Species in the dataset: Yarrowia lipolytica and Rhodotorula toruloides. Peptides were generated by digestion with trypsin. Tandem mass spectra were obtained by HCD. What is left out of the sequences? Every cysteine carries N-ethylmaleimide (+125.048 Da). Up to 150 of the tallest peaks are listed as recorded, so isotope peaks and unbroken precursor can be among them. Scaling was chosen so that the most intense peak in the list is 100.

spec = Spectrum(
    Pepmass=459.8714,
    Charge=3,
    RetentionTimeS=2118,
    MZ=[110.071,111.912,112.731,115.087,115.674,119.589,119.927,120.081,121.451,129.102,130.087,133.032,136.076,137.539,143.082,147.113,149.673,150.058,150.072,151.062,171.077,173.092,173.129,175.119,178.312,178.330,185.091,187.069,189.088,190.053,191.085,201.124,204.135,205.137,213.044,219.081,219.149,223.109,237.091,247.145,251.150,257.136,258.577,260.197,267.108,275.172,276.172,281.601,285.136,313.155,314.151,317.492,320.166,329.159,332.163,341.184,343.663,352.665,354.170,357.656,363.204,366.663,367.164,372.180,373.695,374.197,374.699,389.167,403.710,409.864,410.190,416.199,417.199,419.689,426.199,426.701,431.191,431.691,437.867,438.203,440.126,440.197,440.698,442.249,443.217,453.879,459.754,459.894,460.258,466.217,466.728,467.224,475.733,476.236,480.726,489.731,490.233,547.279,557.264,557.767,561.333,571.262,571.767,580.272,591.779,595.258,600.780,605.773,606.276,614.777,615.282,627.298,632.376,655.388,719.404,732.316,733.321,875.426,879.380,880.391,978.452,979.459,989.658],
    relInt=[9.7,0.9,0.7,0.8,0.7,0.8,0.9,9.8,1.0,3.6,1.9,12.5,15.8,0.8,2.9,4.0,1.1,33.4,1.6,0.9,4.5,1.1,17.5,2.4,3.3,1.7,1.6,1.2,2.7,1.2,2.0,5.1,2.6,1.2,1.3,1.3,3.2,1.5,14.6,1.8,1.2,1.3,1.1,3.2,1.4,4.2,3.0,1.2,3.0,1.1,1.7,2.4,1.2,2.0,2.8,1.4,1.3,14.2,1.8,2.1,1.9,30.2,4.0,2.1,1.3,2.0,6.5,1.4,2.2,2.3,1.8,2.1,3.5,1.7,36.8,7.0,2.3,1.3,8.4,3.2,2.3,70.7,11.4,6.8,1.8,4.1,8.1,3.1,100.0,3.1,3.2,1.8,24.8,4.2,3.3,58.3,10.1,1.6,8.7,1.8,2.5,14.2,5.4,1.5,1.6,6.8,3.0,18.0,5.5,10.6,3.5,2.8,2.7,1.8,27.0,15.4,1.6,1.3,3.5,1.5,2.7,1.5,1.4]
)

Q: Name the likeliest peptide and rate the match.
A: GDRHEHFVYSM
Reliability: almost certain

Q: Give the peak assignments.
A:
110.071	immonium H
120.081	immonium F
136.076	immonium Y
150.058	y1
151.062	y1 isotope
219.081	y2-H2O
219.149	FV-CO internal
237.091	y2
247.145	FV internal
267.108	HE internal
285.136	HF internal
329.159	b3
357.656	b6-H2O^2
366.663	b6^2
367.164	b6^2 isotope
431.191	b7-H2O^2
431.691	b7-H2O^2 isotope
440.197	b7^2
440.698	b7^2 isotope
466.217	b4
467.224	b4 isotope
480.726	b8-H2O^2
489.731	b8^2
490.233	b8^2 isotope
571.262	b9^2
571.767	b9^2 isotope
595.258	b5
605.773	b10-H2O^2
606.276	b10-H2O^2 isotope
614.777	b10^2
615.282	b10^2 isotope
732.316	b6
733.321	b6 isotope
879.380	b7
880.391	b7 isotope
978.452	b8
979.459	b8 isotope

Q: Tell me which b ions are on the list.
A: b3, b4, b5, b6, b7, b8, b9 and b10.

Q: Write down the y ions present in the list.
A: y1 and y2.

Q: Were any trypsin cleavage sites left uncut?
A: 1 left uncut: after R3.

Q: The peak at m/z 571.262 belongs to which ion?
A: The ion at m/z 571.262 is b9^2, corresponding to the first 9 residues (GDRHEHFVY), charge 2+.